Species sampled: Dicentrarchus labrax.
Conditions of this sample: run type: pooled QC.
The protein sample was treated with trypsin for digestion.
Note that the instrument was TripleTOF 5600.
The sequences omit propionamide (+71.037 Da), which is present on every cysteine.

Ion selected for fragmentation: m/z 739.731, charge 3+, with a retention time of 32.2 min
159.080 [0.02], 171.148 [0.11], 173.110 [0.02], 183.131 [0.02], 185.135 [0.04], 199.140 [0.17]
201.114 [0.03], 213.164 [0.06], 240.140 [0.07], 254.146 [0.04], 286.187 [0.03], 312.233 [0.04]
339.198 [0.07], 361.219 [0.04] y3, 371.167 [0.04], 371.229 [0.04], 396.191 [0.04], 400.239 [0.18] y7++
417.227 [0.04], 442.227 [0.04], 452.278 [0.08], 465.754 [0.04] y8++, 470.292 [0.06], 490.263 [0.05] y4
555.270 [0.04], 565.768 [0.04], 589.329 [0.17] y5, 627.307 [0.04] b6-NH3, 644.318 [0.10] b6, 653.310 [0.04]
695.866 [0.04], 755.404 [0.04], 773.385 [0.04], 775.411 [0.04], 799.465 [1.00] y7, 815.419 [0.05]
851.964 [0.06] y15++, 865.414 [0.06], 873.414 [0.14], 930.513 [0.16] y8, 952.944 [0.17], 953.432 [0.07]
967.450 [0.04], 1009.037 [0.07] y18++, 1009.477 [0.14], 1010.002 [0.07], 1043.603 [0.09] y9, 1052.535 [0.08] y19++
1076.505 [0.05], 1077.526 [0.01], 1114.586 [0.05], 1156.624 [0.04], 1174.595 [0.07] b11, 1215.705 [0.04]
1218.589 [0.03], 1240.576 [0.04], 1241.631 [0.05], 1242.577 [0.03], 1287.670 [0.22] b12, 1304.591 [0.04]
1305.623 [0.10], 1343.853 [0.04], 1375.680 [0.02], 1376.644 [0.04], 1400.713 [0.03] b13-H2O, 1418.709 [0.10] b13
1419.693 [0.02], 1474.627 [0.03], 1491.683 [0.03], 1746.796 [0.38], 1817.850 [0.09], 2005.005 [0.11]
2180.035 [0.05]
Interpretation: ISTNVEETKTALMPIVESVR
How sure: 99%
Runners-up: none
Matched intensity: 43%; Bond coverage: 10 of 19; From protein: Apolipoprotein A-I (LOC127362115, A0A8P4GDQ8); Location: 172-191